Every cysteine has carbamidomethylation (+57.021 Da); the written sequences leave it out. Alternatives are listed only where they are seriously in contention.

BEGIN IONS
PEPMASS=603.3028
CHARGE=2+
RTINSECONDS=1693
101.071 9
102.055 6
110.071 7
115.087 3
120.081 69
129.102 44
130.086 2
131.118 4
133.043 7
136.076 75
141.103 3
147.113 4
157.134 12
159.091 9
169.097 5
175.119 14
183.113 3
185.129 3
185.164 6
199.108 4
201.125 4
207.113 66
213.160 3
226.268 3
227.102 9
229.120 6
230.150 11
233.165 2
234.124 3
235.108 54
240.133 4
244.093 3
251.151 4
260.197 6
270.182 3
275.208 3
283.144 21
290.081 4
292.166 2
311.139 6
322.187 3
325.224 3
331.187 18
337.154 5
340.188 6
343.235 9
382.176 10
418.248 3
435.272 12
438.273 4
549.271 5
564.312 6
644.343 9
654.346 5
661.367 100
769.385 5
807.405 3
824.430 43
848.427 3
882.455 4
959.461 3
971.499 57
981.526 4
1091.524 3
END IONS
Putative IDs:
#1 AYFYPELFR (0.99)
Molecular formula: C61H80N12O14
Precursor error: -0.5 ppm
Intensity explained: 71%
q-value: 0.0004
From protein: Alpha-S1-casein (CSN1S1, P02662)
Residues: 158-166
Taxon: Bos taurus
Neutral mass: 1204.591 Da
Termini: one end was not made by the enzyme
Assignments: 175.119 y1; 322.187 y2; 435.272 y3; 564.312 y4; 661.367 y5; 331.187 y5++; 824.430 y6; 971.499 y7; 235.108 b2; 382.176 b3; 418.248 y3-NH3; 644.343 y5-NH3; 807.405 y6-NH3; 207.113 a2; 199.108 PE-CO internal; 227.102 PE internal; 283.144 YF-CO internal; 311.139 YF internal; 340.188 PEL internal; 102.055 immonium E; 120.081 immonium F; 136.076 immonium Y

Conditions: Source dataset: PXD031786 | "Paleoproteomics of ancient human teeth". Sample species: Homo sapiens. The sample: material: ancient tooth. The protease used was trypsin. The experiment used Orbitrap Exploris 480 as its mass spectrometer.